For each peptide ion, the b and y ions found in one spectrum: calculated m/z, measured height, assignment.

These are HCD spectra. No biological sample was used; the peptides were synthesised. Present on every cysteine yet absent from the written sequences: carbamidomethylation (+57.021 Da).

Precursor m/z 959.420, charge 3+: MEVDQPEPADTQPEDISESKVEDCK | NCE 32
147.113 = 4 <y1>
261.090 = 74 <b2>
307.143 = 42 <y2>
360.159 = 28 <b3>
475.186 = 22 <b4>
551.213 = 7 <y4>
603.244 = 19 <b5>
650.281 = 14 <y5>
768.348 = 28 <y13(2+)>
865.408 = 15 <y7>
882.901 = 13 <y15(2+)>
975.933 = 5 <y17(2+)>
1024.460 = 100 <y18(2+)>
1081.483 = 27 <y9>
1137.508 = 85 <y20(2+)>
1194.567 = 18 <y10>
1259.050 = 5 <y22(2+)>
1535.689 = 40 <y13>

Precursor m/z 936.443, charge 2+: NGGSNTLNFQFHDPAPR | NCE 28
175.119 = 1 <y1>
272.172 = 8 <y2>
316.125 = 2 <b4>
430.168 = 1 <b5>
440.262 = 100 <y4>
531.216 = 4 <b6>
555.289 = 10 <y5>
644.300 = 1 <b7>
692.347 = 11 <y6>
721.862 = 2 <y12(2+)>
758.343 = 1 <b8>
778.884 = 3 <y13(2+)>
822.400 = 2 <y14(2+)>
839.416 = 10 <y7>
850.911 = 6 <y15(2+)>
879.421 = 7 <y16(2+)>
905.411 = 4 <b9>
967.474 = 10 <y8>
1033.470 = 1 <b10>
1114.543 = 11 <y9>
1180.538 = 2 <b11>
1228.586 = 17 <y10>
1317.597 = 5 <b12>
1341.670 = 5 <y11>
1432.624 = 25 <b13>
1442.718 = 4 <y12>
1600.714 = 1 <b15>

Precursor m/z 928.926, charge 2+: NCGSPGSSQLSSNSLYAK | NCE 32
147.113 = 15 <y1>
218.150 = 22 <y2>
275.081 = 100 <b2>
332.102 = 35 <b3>
381.213 = 26 <y3>
419.134 = 42 <b4>
494.297 = 7 <y4>
581.329 = 6 <y5>
660.241 = 4 <b7>
695.372 = 7 <y6>
719.862 = 59 <y14(2+)>
782.404 = 15 <y7>
869.436 = 40 <y8>
982.520 = 21 <y9>
1110.579 = 7 <y10>
1197.611 = 19 <y11>
1284.643 = 10 <y12>
1341.664 = 15 <y13>
1438.717 = 72 <y14>
1525.749 = 8 <y15>
1582.771 = 8 <y16>

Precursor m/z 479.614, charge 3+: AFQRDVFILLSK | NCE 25
147.113 = 4 <y1>
219.113 = 9 <b2>
230.660 = 3 <y4(2+)>
234.145 = 18 <y2>
252.140 = 1 <b4(2+)>
287.202 = 5 <y5(2+)>
309.653 = 5 <b5(2+)>
347.229 = 21 <y3>
359.188 = 8 <b6(2+)>
360.736 = 8 <y6(2+)>
410.271 = 1 <y7(2+)>
432.722 = 5 <b7(2+)>
460.313 = 47 <y4>
489.264 = 2 <b8(2+)>
503.272 = 1 <b4>
545.835 = 7 <y9(2+)>
573.397 = 38 <y5>
602.348 = 1 <b10(2+)>
609.864 = 100 <y10(2+)>
618.299 = 11 <b5>
683.398 = 25 <y11(2+)>
717.368 = 34 <b6>
720.465 = 30 <y6>
819.534 = 1 <y7>
864.436 = 29 <b7>
934.561 = 1 <y8>
977.520 = 8 <b8>
1090.604 = 1 <b9>

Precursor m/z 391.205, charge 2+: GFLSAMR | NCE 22
175.119 = 3 <y1>
205.097 = 36 <b2>
289.160 = 14 <y5(2+)>
306.159 = 4 <y2>
318.181 = 7 <b3>
362.694 = 1 <y6(2+)>
377.197 = 17 <y3>
405.213 = 2 <b4>
464.229 = 98 <y4>
577.313 = 100 <y5>
724.381 = 1 <y6>

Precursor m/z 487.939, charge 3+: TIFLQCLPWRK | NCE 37
147.113 = 7 <y1>
215.139 = 23 <b2>
293.677 = 5 <y4(2+)>
303.214 = 8 <y2>
350.219 = 1 <y5(2+)>
362.207 = 5 <b3>
430.234 = 1 <y6(2+)>
475.292 = 1 <b4>
489.293 = 7 <y3>
494.263 = 4 <y7(2+)>
550.805 = 6 <y8(2+)>
586.346 = 100 <y4>
624.340 = 4 <y9(2+)>
699.430 = 24 <y5>
859.461 = 57 <y6>
973.518 = 2 <b8>
987.519 = 41 <y7>
1100.603 = 5 <y8>

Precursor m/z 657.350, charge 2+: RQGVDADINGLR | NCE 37
175.119 = 94 <y1>
288.203 = 5 <y2>
345.224 = 9 <y3>
428.220 = 3 <b8(2+)>
441.257 = 9 <b4>
459.267 = 6 <y4>
513.752 = 5 <b10(2+)>
556.284 = 48 <b5>
570.294 = 4 <b11(2+)>
572.352 = 79 <y5>
627.321 = 12 <b6>
687.378 = 6 <y6>
742.348 = 100 <b7>
758.416 = 46 <y7>
855.432 = 16 <b8>
873.442 = 12 <y8>
969.475 = 7 <b9>
972.511 = 7 <y9>
1026.496 = 20 <b10>
1029.532 = 27 <y10>
1139.580 = 14 <b11>
1157.591 = 16 <y11>

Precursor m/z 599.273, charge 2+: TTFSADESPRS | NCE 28
203.103 = 58 <b2>
262.151 = 1 <y2>
350.171 = 6 <b3>
359.204 = 16 <y3>
381.175 = 1 <y7(2+)>
424.691 = 2 <y8(2+)>
437.203 = 8 <b4>
446.236 = 26 <y4>
498.225 = 47 <y9(2+)>
508.240 = 2 <b5>
546.751 = 1 <b10(2+)>
548.749 = 5 <y10(2+)>
575.278 = 28 <y5>
623.267 = 3 <b6>
690.305 = 56 <y6>
752.310 = 1 <b7>
761.342 = 59 <y7>
839.342 = 1 <b8>
848.374 = 100 <y8>
995.443 = 91 <y9>
1096.491 = 3 <y10>

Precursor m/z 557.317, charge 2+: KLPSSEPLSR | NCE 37
175.119 = 6 <y1>
242.186 = 6 <b2>
262.151 = 1 <y2>
339.239 = 1 <b3>
370.203 = 1 <b7(2+)>
375.235 = 1 <y3>
436.727 = 21 <y8(2+)>
472.288 = 28 <y4>
493.269 = 1 <y9(2+)>
601.330 = 4 <y5>
688.362 = 19 <y6>
739.398 = 2 <b7>
775.394 = 36 <y7>
872.447 = 100 <y8>
985.531 = 9 <y9>

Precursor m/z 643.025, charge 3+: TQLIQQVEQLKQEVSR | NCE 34
175.119 = 10 <y1>
230.114 = 100 <b2>
262.151 = 10 <y2>
343.198 = 33 <b3>
361.219 = 9 <y3>
373.711 = 2 <y6(2+)>
430.253 = 1 <y7(2+)>
456.282 = 3 <b4>
490.262 = 11 <y4>
494.283 = 3 <y8(2+)>
558.804 = 7 <y9(2+)>
584.340 = 1 <b5>
608.338 = 10 <y10(2+)>
618.321 = 26 <y5>
672.367 = 13 <y11(2+)>
736.397 = 21 <y12(2+)>
746.416 = 27 <y6>
792.939 = 22 <y13(2+)>
849.481 = 21 <y14(2+)>
859.500 = 16 <y7>
987.558 = 15 <y8>
1116.601 = 30 <y9>
1215.669 = 16 <y10>
1343.728 = 9 <y11>
1471.786 = 4 <y12>